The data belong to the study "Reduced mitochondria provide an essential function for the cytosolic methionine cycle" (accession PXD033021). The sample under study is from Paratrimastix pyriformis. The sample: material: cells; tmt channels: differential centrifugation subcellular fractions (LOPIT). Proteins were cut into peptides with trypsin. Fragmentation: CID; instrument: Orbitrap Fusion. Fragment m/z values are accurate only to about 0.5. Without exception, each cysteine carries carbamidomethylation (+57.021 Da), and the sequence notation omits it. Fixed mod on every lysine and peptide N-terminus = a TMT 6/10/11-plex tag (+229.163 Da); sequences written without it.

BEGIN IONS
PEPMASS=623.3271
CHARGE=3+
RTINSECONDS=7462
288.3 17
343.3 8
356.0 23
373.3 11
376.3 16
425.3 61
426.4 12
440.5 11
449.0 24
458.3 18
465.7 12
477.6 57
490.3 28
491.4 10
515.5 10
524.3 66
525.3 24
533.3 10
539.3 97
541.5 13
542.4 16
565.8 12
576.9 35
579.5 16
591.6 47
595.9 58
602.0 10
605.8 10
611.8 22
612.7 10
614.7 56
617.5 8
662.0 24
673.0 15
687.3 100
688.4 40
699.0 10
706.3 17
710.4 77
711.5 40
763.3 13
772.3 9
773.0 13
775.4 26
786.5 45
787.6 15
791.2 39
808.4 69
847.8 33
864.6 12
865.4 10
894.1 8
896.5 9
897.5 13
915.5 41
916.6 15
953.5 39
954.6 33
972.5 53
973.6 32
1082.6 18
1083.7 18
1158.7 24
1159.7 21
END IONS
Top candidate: IDNDVEGWWVHLR, near certain
Mods: only the fixed ones
Calculated monoisotopic mass: 1866.9580 Da
Precursor mass error: +0.8 ppm
Share of listed intensity explained: 58%
Cleavages seen: 11 of 12
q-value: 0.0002
Measured neutral mass: 1866.959 Da
Stretches of unproven order: N3-D4
Peak identities:
y2: 288.3
b1: 343.3
y3: 425.3
y3 iso1: 426.4
y6++: 449.0
b2: 458.3
y7++: 477.6
y4: 524.3
y4 iso1: 525.3
y9++: 591.6
prec-H2O+++: 617.5
b9++: 673.0
b4: 687.3
b4 iso1: 688.4
y5: 710.4
y5 iso1: 711.5
y12++: 763.3
b5: 786.5
b5 iso1: 787.6
b11++: 791.2
b12++: 847.8
y6: 896.5
b6-H2O: 897.5
b6: 915.5
b6 iso1: 916.6
y7: 953.5
b7: 972.5
b7 iso1: 973.6
y8: 1082.6
b8: 1158.7
b8 iso1: 1159.7